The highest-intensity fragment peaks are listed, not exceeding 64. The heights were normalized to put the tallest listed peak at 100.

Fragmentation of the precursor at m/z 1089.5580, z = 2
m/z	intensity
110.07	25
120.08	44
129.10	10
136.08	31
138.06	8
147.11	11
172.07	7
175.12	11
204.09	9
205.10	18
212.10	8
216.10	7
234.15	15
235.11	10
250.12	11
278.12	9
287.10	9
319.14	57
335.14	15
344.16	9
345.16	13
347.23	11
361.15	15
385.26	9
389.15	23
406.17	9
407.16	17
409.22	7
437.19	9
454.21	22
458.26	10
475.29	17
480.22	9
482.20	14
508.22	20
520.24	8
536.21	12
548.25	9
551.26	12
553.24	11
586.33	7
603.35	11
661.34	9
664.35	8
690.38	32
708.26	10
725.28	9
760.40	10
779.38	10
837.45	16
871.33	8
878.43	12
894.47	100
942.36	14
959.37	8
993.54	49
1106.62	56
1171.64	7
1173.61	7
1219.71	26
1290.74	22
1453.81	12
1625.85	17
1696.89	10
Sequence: FGNYAGDYAILVGFSQQLSK [90%]
Molecular formula: C101H148N24O30
Error: +10.2 ppm
Neutral mass: 2177.101 Da
Order not shown by the fragments: F1-G2, G6-D7
Fragment assignments:
120.08	imm. F
129.10	y1-18
136.08	imm. Y
147.11	y1
172.07	internal GN
205.10	b2
216.10	internal SQ
234.15	y2
235.11	internal YA
250.12	internal NY-28
278.12	internal NY
319.14	b3
335.14	internal GNY
344.16	internal SQQ
347.23	y3
406.17	internal GNYA
407.16	internal YAGD
454.21	a4
458.26	y4-17
475.29	y4
482.20	b4
536.21	b5-17
553.24	b5
603.35	y5
690.38	y6
708.26	b7-17
837.45	y7
871.33	b8-17
894.47	y8
942.36	b9-17
993.54	y9
1106.62	y10
1219.71	y11
1290.74	y12
1453.81	y13
1625.85	y15
1696.89	y16

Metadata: Protease used: trypsin. The spectra were recorded on Q Exactive.